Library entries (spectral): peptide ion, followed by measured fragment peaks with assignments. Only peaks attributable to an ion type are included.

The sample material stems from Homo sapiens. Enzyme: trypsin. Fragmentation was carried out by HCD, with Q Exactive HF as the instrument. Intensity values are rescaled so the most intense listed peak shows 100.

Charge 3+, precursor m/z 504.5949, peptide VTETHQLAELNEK
[101.071, 17] (imm. Q)
[102.055, 34] (imm. E)
[110.072, 56] (imm. H)
[129.102, 100] (y1-18)
[130.086, 37] (y1-17)
[147.113, 47] (y1)
[173.128, 37] (a2)
[201.123, 19] (b2)
[258.145, 39] (y2-18)
[276.155, 21] (y2)
[367.172, 12] (internal THQ)
[373.172, 12] (y3-17)
[390.198, 15] (y3)
[496.214, 11] (internal ETHQ)
[541.287, 23] (y9^2+)
[632.323, 17] (y5)
[703.365, 35] (y6)
[706.856, 22] (y12^2+)
[816.445, 36] (y7)
[927.476, 23] (y8-17)
[944.503, 25] (y8)
Assignment confidence: 99%